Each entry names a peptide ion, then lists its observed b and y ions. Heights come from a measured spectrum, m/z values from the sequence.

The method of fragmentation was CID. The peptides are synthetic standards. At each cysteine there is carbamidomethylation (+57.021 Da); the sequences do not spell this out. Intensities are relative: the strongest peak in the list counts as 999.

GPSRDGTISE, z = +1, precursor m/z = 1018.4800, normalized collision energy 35
513.242 999 [b5]
871.427 818 [b9]
864.406 659 [y8]
777.374 431 [y7]
784.395 318 [b8]
398.215 250 [b4]
961.458 159 [y9]
671.311 91 [b7]
570.263 68 [b6]
621.273 23 [y6]

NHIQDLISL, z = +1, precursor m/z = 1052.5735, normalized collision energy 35
834.447 999 [b7]
721.363 380 [b6]
921.479 200 [b8]
608.279 100 [b5]
365.193 30 [b3]
493.252 30 [b4]
938.531 20 [y8]
688.388 10 [y6]

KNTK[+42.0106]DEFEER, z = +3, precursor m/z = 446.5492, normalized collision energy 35
433.204 999 [y3]
580.273 689 [y4]
379.688 589 [b6++]
290.640 500 [y4++]
758.368 360 [b6]
304.162 260 [y2]
514.298 240 [b4]
629.325 170 [b5]
315.166 160 [b5++]
412.675 120 [y6++]
517.743 100 [b8++]
243.145 80 [b2]
257.653 80 [b4++]
175.119 60 [y1]
548.251 60 [y8++]
582.264 60 [b9++]
824.342 60 [y6]
355.161 50 [y5++]
709.315 50 [y5]
217.106 40 [y3++]
344.193 40 [b3]
453.222 40 [b7++]
497.727 30 [y7++]
605.273 30 [y9++]
905.436 30 [b7]

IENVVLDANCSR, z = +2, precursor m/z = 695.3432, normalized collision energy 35
835.373 999 [y7]
934.441 799 [y8]
722.289 729 [y6]
555.314 340 [b5]
668.398 270 [b6]
456.245 260 [b4]
536.225 250 [y4]
607.262 250 [y5]
357.177 140 [b3]
1147.552 120 [y10]
854.462 110 [b8]
783.425 100 [b7]
422.182 90 [y3]
1033.510 70 [y9]
243.134 60 [b2]
574.280 60 [y10++]
968.505 40 [b9]
1128.535 40 [b10]
262.151 30 [y2]
638.801 30 [y11++]
1215.567 20 [b11]